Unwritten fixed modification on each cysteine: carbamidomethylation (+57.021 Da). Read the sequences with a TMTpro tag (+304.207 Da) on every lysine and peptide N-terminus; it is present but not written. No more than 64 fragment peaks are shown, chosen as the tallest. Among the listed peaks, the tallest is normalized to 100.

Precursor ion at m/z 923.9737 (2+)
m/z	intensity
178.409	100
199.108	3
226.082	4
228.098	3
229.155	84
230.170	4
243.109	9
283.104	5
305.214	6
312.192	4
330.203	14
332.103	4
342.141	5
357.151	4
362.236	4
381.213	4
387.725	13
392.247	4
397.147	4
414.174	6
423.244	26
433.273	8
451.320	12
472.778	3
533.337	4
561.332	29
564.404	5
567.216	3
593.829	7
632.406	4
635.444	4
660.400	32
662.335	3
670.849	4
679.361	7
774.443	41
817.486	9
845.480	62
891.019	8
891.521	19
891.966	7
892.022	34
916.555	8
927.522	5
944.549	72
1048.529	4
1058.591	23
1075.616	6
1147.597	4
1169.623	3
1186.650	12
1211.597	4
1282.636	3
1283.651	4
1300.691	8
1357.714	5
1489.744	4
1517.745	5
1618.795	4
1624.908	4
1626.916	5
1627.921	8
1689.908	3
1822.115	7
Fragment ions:
229.155,y2
330.203,y3
362.236,b1
433.273,b2
561.332,b3
660.400,b4
774.443,b5
845.480,b6
944.549,b7
1058.591,b8
1186.650,b9
1300.691,b10
1357.714,b11
1517.745,b12
1618.795,b13
312.192,y3-H2O
927.522,b7-NH3
1169.623,b9-NH3
533.337,a3
632.406,a4
817.486,a6
916.555,a7
1489.744,a12
199.108,internal TP
243.109,internal NQ
332.103,internal NGC
357.151,internal NQN
414.174,internal NQNG
305.214,whole tag
Assignment: GAQVNAVNQNGCTPL
Confidence in the match: high, 99%
Modified residues: only the fixed ones
Monoisotopic mass: 1845.9328 Da
Error: +0.0 ppm
Matched intensity: 59%
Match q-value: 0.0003
Source protein: 26S proteasome non-ATPase regulatory subunit 10 (PSMD10, O75832)
Residues: 96-110
Taxon: Homo sapiens
Specificity: one end was not made by the enzyme

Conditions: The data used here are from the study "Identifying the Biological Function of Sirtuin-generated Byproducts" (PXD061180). Sample origin: Homo sapiens. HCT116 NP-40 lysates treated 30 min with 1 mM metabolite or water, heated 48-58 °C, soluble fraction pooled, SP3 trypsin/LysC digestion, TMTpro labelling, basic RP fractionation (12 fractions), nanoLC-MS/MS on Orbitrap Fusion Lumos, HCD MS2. Experimental condition: strain: HCT116; material: cell lysate; extract: soluble fraction after 48-58 °C heat gradient; multiplexed treatments: water control, O-acetyl-ADP-ribose, ADP-ribose, nicotinamide, NAD, AMP (1 mM each). Proteolysis: trypsin. Instrument = Orbitrap Fusion Lumos; fragmentation = HCD.